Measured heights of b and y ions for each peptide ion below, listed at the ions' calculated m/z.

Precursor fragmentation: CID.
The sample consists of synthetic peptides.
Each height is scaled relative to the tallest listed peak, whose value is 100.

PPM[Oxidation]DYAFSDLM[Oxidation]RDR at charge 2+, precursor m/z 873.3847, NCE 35
290.146 3 y2
342.148 3 b3
457.175 46 b4
593.282 3 y4
620.238 3 b5
645.301 77 y10(2+)
691.276 6 b6
702.814 11 y11(2+)
706.366 74 y5
776.332 23 y12(2+)
786.329 20 b13(2+)
821.393 14 y6
824.858 31 y13(2+)
838.344 9 b7
925.376 3 b8
1040.403 100 b9
1289.594 49 y10
1456.624 3 b12
1571.651 46 b13

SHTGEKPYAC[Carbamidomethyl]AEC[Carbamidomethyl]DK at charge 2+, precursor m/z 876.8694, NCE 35
326.146 7 b3
422.170 10 y3
512.210 16 b5
551.213 4 y4
601.767 1 b11(2+)
621.268 2 y10(2+)
622.250 15 y5
640.305 17 b6
666.288 2 b12(2+)
714.300 3 y12(2+)
737.358 2 b7
746.303 3 b13(2+)
764.824 40 y13(2+)
782.281 12 y6
803.817 26 b14(2+)
833.353 4 y14(2+)
853.318 12 y7
900.421 5 b8
971.458 8 b9
1016.381 4 y8
1113.434 100 y9
1131.489 7 b10
1202.526 7 b11
1241.529 18 y10
1331.568 12 b12
1370.572 3 y11
1427.593 22 y12
1491.599 2 b13
1528.641 11 y13
1606.626 2 b14

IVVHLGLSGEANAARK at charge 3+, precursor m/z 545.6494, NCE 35
213.160 9 b2
303.214 2 y2
312.228 1 b3
315.688 5 y6(2+)
374.251 4 y3
380.209 1 y7(2+)
408.720 2 y8(2+)
445.288 5 y4
449.287 5 b4
452.236 4 y9(2+)
503.290 4 b10(2+)
508.778 5 y10(2+)
537.289 31 y11(2+)
538.809 13 b11(2+)
559.331 7 y5
562.371 7 b5
593.831 29 y12(2+)
595.830 2 b12(2+)
619.393 3 b6
630.368 6 y6
631.349 4 b13(2+)
662.360 27 y13(2+)
666.867 2 b14(2+)
711.894 100 y14(2+)
732.477 5 b7
744.918 5 b15(2+)
759.411 2 y7
761.428 11 y15(2+)
816.432 1 y8
819.509 2 b8
876.530 1 b9
903.464 1 y9
1005.573 2 b10

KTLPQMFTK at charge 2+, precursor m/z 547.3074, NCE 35
230.150 6 b2
248.160 6 y2
343.234 9 b3
376.194 6 y6(2+)
395.229 6 y3
432.736 5 y7(2+)
440.287 1 b4
474.255 2 b8(2+)
483.260 1 y8(2+)
526.269 9 y4
568.345 1 b5
654.328 3 y5
699.386 4 b6
751.381 100 y6
846.454 9 b7
864.465 48 y7
947.502 20 b8
965.512 74 y8

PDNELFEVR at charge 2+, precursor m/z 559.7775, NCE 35
175.119 7 y1
213.087 10 b2
274.187 22 y2
275.653 3 y4(2+)
327.130 6 b3
332.195 3 y5(2+)
396.716 2 y6(2+)
403.230 14 y3
453.738 4 y7(2+)
456.173 13 b4
511.251 2 y8(2+)
550.298 100 y4
569.257 4 b5
663.382 26 y5
716.325 9 b6
792.425 13 y6
845.368 14 b7
906.468 24 y7
944.436 3 b8
1021.495 15 y8